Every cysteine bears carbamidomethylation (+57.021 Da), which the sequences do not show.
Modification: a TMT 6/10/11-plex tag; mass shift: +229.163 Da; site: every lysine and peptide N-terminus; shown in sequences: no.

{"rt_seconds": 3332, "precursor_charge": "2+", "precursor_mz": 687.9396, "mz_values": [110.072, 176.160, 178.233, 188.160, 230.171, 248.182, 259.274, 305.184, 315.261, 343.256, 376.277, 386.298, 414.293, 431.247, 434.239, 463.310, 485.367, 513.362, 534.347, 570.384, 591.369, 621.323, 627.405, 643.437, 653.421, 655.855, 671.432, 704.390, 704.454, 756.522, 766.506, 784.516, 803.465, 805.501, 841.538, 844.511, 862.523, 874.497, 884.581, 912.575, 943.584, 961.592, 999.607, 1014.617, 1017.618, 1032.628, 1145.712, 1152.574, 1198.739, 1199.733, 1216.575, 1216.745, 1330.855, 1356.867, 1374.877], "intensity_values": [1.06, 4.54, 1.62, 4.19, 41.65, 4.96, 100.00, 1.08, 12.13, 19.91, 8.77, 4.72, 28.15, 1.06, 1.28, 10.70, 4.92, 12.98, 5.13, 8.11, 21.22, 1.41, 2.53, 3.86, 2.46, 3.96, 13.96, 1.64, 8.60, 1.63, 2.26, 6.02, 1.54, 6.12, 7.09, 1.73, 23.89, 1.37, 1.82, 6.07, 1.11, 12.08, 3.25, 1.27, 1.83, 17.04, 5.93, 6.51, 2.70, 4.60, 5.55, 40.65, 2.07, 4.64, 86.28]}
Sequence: LAVGTIGASK, probability 0.99
Calculated monoisotopic mass: 1373.8648 Da
Mass error: -0.1 ppm
Protein match: Probable acyl-CoA dehydrogenase (fadE, O32176)
Protein positions: 269-278
Organism: Bacillus subtilis
Measured neutral mass: 1373.865 Da
Order not fixed by the main ion series: none
Ions assigned:
* 230.171 = intact tag
* 315.261 = a1
* 343.256 = b1
* 376.277 = y1
* 386.298 = a2
* 414.293 = b2
* 463.310 = y2
* 485.367 = a3
* 513.362 = b3
* 534.347 = y3
* 570.384 = b4
* 591.369 = y4
* 643.437 = a5
* 653.421 = b5-H2O
* 671.432 = b5
* 704.454 = y5
* 756.522 = a6
* 766.506 = b6-H2O
* 784.516 = b6
* 805.501 = y6
* 841.538 = b7
* 844.511 = y7-H2O
* 862.523 = y7
* 884.581 = a8
* 912.575 = b8
* 943.584 = y8-H2O
* 961.592 = y8
* 999.607 = b9
* 1014.617 = y9-H2O
* 1032.628 = y9
* 1374.877 = prec

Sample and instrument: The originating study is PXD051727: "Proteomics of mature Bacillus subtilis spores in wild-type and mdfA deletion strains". This one is from Bacillus subtilis PY79. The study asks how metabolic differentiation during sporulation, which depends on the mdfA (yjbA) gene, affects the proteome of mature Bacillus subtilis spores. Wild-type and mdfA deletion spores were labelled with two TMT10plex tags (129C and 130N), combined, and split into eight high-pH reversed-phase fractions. The protease here was trypsin. Instrument: Orbitrap Fusion.